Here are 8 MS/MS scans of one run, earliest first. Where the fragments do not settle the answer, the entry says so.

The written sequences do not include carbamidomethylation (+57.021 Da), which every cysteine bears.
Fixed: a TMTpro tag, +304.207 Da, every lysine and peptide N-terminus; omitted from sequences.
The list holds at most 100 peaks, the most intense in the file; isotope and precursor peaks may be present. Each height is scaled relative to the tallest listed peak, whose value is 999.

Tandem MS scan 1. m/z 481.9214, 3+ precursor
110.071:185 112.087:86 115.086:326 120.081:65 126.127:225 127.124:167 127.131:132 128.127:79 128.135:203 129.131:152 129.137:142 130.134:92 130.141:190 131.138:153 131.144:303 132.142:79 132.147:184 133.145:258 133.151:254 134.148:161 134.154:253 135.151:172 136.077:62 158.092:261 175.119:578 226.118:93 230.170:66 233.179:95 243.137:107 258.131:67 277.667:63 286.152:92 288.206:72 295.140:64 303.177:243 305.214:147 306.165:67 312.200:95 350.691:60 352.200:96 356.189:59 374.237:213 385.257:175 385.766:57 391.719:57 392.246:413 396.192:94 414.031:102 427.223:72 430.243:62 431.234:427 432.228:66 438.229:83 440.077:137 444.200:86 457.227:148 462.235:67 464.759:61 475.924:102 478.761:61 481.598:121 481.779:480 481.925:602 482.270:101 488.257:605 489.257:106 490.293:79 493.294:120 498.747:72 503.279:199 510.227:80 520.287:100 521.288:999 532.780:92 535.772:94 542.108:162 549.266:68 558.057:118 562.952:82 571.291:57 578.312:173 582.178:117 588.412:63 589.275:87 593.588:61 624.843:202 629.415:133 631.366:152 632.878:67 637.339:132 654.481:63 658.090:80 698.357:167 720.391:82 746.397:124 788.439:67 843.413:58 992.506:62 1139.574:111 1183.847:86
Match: no reliable match

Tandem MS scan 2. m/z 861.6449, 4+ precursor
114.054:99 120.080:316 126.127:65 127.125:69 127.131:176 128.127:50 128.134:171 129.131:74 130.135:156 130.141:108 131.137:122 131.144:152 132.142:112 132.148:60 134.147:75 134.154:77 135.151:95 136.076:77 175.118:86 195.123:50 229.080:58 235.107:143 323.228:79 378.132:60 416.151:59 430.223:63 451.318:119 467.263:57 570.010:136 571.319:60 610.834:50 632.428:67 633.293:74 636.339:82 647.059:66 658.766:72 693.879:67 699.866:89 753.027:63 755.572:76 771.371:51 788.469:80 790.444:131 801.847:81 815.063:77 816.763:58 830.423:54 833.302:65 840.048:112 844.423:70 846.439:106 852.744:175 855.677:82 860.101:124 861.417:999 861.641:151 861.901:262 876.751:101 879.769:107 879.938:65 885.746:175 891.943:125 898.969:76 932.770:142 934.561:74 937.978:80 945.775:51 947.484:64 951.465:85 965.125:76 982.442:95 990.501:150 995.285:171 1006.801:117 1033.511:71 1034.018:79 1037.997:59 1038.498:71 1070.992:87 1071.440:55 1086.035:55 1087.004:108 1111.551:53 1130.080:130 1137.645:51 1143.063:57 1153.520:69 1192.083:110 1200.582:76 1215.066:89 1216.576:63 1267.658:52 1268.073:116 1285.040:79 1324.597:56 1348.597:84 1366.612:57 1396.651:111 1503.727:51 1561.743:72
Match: none found

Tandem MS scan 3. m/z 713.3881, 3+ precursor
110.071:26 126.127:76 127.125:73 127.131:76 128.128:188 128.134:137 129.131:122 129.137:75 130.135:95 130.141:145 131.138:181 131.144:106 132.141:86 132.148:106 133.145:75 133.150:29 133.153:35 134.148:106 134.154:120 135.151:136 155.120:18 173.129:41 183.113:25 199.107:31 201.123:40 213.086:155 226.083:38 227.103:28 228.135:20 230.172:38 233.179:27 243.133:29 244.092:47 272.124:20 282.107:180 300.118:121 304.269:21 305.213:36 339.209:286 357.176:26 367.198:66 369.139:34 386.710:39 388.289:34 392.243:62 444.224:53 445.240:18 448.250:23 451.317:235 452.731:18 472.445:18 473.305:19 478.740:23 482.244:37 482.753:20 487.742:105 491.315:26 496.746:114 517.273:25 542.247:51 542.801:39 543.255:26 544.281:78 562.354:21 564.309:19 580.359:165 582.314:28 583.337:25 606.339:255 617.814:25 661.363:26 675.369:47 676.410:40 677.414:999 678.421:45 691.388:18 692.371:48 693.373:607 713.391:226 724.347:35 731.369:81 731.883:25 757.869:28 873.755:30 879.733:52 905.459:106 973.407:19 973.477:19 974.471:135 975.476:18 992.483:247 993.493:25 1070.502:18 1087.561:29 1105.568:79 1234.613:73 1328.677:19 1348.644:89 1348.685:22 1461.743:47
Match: no confident match

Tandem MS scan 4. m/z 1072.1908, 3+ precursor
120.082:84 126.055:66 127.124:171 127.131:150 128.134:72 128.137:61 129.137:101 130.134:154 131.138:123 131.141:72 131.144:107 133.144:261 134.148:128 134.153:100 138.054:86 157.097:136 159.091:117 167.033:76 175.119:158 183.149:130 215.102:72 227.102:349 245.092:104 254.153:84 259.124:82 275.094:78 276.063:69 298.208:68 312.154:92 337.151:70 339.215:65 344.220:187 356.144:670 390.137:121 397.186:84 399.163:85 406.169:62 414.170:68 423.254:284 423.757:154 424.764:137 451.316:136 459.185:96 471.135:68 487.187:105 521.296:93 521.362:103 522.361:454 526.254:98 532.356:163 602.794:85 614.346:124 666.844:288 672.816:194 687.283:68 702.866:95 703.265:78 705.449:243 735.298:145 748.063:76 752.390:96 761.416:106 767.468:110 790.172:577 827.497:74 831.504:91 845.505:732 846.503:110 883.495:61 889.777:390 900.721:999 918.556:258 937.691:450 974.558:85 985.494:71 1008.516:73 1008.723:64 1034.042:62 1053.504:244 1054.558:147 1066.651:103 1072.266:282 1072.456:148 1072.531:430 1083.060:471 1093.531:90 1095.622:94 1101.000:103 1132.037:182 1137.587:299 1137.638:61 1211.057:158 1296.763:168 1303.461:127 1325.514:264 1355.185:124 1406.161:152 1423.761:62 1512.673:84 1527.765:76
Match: TLSVAAAFNEDEDSEPEEMPPEAK (confidence 60%)
Identified fragments: 120.082 -> imm(F); 127.124 -> reporter ion; 127.131 -> reporter ion; 128.134 -> reporter ion; 128.137 -> reporter ion; 129.137 -> reporter ion; 130.134 -> reporter ion; 131.138 -> reporter ion; 131.141 -> reporter ion; 131.144 -> reporter ion; 133.144 -> reporter ion; 134.148 -> reporter ion; 134.153 -> reporter ion; 423.254 -> y5++; 423.757 -> y5++ 13C; 451.316 -> y1; 522.361 -> y2; 705.449 -> b4; 827.497 -> y5-H2O; 845.505 -> y5; 846.503 -> y5 13C; 918.556 -> b7; 1211.057 -> y19-H2O++; 1423.761 -> b11

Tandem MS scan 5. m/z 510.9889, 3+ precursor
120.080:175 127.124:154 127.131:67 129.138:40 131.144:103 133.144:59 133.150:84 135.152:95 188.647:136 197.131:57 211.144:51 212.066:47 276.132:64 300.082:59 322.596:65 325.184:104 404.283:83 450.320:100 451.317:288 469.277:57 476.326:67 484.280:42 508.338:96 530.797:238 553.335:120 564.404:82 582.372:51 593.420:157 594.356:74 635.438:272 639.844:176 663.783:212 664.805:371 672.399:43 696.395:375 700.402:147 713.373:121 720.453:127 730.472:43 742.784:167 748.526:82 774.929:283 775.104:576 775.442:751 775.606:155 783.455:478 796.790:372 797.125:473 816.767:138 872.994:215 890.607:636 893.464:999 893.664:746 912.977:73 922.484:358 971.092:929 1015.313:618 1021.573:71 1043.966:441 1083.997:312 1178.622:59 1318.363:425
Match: TFFPVALK (confidence 60%)
Identified fragments: 120.080 -> imm(F); 127.124 -> reporter ion; 127.131 -> reporter ion; 129.138 -> reporter ion; 131.144 -> reporter ion; 133.144 -> reporter ion; 133.150 -> reporter ion; 135.152 -> reporter ion; 451.317 -> y1; 553.335 -> b2; 564.404 -> y2; 635.438 -> y3; 672.399 -> a3; 700.402 -> b3

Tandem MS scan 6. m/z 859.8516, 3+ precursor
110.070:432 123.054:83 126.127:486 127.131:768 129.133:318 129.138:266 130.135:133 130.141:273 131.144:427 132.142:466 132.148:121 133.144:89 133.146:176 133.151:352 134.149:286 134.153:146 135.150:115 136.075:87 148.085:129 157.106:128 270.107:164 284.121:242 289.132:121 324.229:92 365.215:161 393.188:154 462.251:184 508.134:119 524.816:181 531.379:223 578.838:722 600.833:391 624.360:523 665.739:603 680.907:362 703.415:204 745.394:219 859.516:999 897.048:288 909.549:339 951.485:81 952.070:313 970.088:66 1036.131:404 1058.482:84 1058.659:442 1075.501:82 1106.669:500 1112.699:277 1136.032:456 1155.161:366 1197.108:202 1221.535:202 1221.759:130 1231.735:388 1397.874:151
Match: none found

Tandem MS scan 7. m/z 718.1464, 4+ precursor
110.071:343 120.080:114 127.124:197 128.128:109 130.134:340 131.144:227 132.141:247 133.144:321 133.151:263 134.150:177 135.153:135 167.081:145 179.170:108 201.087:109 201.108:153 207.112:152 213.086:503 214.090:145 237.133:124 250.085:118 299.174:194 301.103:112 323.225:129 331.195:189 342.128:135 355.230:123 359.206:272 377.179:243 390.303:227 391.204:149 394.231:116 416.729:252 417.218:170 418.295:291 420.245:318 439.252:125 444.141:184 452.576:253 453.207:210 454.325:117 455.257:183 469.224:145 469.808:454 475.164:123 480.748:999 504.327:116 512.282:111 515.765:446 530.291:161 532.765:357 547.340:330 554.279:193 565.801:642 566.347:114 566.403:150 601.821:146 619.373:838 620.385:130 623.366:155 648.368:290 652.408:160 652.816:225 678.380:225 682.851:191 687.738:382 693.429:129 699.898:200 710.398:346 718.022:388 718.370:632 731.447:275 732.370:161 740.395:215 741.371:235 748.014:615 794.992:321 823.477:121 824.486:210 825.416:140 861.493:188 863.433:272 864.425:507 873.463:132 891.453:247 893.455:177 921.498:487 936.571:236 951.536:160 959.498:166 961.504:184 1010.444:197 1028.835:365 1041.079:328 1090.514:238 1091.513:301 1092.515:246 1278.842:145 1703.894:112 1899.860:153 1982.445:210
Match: no peptide assigned

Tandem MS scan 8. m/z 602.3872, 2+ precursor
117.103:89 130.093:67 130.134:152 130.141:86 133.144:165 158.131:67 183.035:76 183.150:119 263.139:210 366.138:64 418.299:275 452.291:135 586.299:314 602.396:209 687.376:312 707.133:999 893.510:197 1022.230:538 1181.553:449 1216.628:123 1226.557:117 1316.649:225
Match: no confident match

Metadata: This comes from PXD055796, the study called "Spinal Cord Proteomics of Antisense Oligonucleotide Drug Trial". The specimen is from Homo sapiens. Sample details: run type: fraction series; material: spinal cord tissue; extract: high-pH reversed-phase peptide fraction; fraction: 49. Digest: trypsin. MS instrument: Orbitrap Astral | fragmentation: HCD.